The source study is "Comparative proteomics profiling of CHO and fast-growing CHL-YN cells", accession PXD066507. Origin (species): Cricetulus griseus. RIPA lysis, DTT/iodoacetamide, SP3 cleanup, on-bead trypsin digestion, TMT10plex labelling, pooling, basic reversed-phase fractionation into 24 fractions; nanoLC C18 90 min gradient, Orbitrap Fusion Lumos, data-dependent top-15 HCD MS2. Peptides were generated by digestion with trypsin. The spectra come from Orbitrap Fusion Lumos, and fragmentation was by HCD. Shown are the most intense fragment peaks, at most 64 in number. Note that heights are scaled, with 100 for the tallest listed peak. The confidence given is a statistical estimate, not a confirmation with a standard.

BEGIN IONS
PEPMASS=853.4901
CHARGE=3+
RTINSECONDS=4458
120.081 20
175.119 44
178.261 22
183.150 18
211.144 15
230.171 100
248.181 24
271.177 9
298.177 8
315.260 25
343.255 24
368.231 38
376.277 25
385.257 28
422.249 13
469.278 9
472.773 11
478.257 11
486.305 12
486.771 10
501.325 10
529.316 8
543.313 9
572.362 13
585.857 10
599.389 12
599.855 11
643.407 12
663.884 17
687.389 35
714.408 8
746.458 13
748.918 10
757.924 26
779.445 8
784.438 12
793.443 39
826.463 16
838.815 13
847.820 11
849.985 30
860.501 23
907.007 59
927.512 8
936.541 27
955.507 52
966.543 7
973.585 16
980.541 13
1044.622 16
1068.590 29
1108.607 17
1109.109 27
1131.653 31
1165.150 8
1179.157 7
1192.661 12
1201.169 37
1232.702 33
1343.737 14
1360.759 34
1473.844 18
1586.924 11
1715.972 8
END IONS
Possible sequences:
  (+229.16)-IGTADRELIQTSALNFLTPLR | 99%
Calculated monoisotopic mass: 2557.4431 Da
Bonds covered: 18 of 20
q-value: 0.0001
Neutral mass: 2557.448 Da
Order not shown by the fragments: G2-T3, P19-L20
Peak annotations:
175.119  y1
385.257  y3
486.305  y4
599.389  y5
746.458  y6
860.501  y7
973.585  y8
1044.622  y9
1131.653  y10
1232.702  y11
1360.759  y12
1473.844  y13
1586.924  y14
1715.972  y15
936.541  y16++
1108.607  y20++
343.255  b1
501.325  b3
572.362  b4
687.389  b5
422.249  b6++
486.771  b7++
543.313  b8++
599.855  b9++
663.884  b10++
714.408  b11++
757.924  b12++
793.443  b13++
849.985  b14++
907.007  b15++
980.541  b16++
271.177  y2-NH3
368.231  y3-NH3
469.278  y4-NH3
1343.737  y12-NH3
826.463  b6-NH3
955.507  b7-NH3
478.257  b7-NH3++
1068.590  b8-NH3
748.918  b12-H2O++
784.438  b13-H2O++
315.260  a1
847.820  prec-NH3+++
183.150  PL-CO internal
211.144  PL internal
120.081  Imm-F
230.171  intact tag
1109.109  y20++ isotope